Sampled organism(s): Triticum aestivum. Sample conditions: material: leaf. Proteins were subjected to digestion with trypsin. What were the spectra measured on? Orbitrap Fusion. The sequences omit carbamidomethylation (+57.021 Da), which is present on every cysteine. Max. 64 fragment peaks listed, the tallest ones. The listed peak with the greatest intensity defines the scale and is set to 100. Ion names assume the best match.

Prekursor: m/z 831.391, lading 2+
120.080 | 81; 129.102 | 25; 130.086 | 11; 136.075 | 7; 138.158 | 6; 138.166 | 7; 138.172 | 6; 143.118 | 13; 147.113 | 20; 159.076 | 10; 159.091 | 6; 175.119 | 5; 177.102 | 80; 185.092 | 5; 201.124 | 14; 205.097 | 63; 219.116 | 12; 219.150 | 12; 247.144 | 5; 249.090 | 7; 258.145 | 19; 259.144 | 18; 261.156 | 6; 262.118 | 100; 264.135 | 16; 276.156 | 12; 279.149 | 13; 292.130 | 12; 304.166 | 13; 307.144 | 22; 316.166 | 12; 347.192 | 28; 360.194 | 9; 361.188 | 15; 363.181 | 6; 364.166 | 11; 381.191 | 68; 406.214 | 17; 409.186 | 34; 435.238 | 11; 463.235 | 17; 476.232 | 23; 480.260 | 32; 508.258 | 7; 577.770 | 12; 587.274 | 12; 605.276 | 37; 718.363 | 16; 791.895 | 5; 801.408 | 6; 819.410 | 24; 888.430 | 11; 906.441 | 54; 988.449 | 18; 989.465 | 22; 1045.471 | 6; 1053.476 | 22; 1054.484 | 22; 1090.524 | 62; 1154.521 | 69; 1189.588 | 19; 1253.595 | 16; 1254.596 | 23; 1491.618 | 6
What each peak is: 147.113 -> y1 +K, 276.156 -> y2 +E, 347.192 -> y3 +A, 476.232 -> y4 +E, 605.276 -> y5 +E, 718.363 -> y6 +I, 819.410 -> y7 +T, 906.441 -> y8 +S, 1053.476 -> y9 +M[Oxidation], 1154.521 -> y10 +T, 577.770 -> y10++, 1253.595 -> y11 +V, 205.097 -> b2 +GF, 262.118 -> b3 +G, 409.186 -> b4 +F, 508.258 -> b5 +V, 129.102 -> y1-H2O, 130.086 -> y1-NH3, 258.145 -> y2-H2O, 587.274 -> y5-H2O, 888.430 -> y8-H2O, 1090.524 -> y10-CH4SO, 1189.588 -> y11-CH4SO, 177.102 -> a2, 381.191 -> a4, 480.260 -> a5, 201.124 -> VT internal, 219.150 -> FV-CO internal, 247.144 -> FV internal, 249.090 -> TM[Oxidation] internal, 304.166 -> GFV internal, 120.080 -> F immonium, 1054.484 -> y9 M+1, 1254.596 -> y11 M+1
Candidate peptides:
#1 GFGFVTM[Oxidation]STIEEAEK (0.99)
Elemental formula: C73H112N16O26S
Calculated monoisotopic mass: 1660.7654 Da
Share of listed intensity explained: 76%
Cleavages seen: 13 of 14
Measured neutral mass: 1660.767 Da